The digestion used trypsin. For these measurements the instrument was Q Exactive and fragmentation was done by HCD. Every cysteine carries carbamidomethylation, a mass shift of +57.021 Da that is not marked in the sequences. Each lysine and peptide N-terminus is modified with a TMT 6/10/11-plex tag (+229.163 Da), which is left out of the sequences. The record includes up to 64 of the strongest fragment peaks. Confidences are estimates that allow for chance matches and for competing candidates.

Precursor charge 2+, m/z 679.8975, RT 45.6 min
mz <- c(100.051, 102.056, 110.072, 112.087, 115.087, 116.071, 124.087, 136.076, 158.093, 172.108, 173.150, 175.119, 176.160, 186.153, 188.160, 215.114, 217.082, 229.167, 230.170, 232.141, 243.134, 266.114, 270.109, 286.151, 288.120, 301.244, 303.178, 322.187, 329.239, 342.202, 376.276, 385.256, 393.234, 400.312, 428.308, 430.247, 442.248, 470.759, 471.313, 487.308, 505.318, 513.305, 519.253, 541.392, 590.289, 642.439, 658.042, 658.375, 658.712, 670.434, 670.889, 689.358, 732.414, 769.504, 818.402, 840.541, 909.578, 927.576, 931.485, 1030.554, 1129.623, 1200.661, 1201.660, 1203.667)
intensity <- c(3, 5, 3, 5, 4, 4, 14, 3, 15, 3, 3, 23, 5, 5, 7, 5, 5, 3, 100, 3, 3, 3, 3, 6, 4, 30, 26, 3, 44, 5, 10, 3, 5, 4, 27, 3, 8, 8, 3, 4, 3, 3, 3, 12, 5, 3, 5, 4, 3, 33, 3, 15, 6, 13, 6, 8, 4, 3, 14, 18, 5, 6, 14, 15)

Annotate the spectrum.
230.170  tag ion
329.239  b1
670.434  b4
301.244  a1
428.308  b2
303.178  y3
175.119  y1
1030.554  y10
158.093  y1-NH3
689.358  y7
931.485  y9
769.504  b5
541.392  b3
840.541  b6
818.402  y8
286.151  y3-NH3
590.289  y6
112.087  imm(R-NH3)
215.114  y2-NH3
217.082  int(SE)
102.056  imm(E)
342.202  int(VLE)
400.312  a2
288.120  int(ASE)
670.889  parent-H2O^2+
232.141  y2
642.439  a4
243.134  int(LE)
519.253  y5
927.576  b7
270.109  int(ASE-H2O)

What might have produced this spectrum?
VVLEVASEAGR [secure]

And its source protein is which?
Laminin subunit alpha-5 (Lama5, Q61001), residues 1812 to 1822; it is shared, with other genes numbering 1.

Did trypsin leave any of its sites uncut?
Zero missed sites.